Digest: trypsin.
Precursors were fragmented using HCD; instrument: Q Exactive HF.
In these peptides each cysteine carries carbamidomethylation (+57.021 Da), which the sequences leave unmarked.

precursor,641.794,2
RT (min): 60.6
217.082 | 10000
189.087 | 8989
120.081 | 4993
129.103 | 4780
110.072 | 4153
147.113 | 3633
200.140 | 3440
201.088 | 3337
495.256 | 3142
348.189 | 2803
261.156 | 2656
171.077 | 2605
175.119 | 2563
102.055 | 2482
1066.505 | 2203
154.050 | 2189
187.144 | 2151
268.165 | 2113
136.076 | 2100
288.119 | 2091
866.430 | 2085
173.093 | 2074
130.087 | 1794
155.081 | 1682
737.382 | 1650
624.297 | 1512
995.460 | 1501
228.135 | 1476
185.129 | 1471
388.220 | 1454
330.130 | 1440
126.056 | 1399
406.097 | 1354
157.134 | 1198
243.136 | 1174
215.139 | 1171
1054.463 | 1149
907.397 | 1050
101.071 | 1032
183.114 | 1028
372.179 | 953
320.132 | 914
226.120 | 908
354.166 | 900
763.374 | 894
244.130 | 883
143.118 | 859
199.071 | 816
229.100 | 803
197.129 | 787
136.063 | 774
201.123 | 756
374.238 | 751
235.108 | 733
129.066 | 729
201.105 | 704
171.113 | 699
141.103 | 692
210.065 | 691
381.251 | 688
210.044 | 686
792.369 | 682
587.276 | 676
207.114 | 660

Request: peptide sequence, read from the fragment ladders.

At charge 2+, a precursor m/z of 641.794 gives a neutral mass of 1281.573 Da.

From the C-terminus, the y series, with water plus one proton (19.018) as its origin:
y1 147.113: +128.095 = K
y2 261.156: +114.043 = N
y3 348.189: +87.033 = S
y4 495.256: +147.067 = F
y5 624.297: +129.041 = E
y6 737.382: +113.085 = L/I
y7 866.430: +129.048 = E
y8 995.460: +129.030 = E
y9 1066.505: +71.045 = A
Between the last y ion and the whole peptide (MH+): 216.08 = a gap, perhaps D + T, or E + S

Take a proton (1.007) as the start and read the b series from the N-terminus:
b2 217.082: +216.075 = a gap, perhaps D + T, or E + S
b3 288.119: +71.037 = A

Partial sequence: {216.075}AEELEFSNK. Leu and Ile weigh the same, so both are written L.

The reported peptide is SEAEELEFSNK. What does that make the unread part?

- SE: calculated 216.075, observed 216.075
Total: 1281.572 Da calculated, 1281.573 Da from the precursor.

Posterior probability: 99%
Labelled peaks:
m/z 147.113: y1
m/z 261.156: y2
m/z 348.189: y3
m/z 495.256: y4
m/z 624.297: y5
m/z 737.382: y6
m/z 866.430: y7
m/z 995.460: y8
m/z 1066.505: y9
m/z 217.082: b2
m/z 288.119: b3
m/z 129.103: y1-H2O
m/z 130.087: y1-NH3
m/z 244.130: y2-NH3
m/z 199.071: b2-H2O
m/z 189.087: a2
m/z 173.093: int EA-CO
m/z 201.088: int EA
m/z 207.114: int FS-CO
m/z 215.139: int EL-CO
m/z 235.108: int FS
m/z 243.136: int EL
m/z 330.130: int EAE
m/z 354.166: int EEL-H2O
m/z 372.179: int EEL
m/z 102.055: immonium E
m/z 120.081: immonium F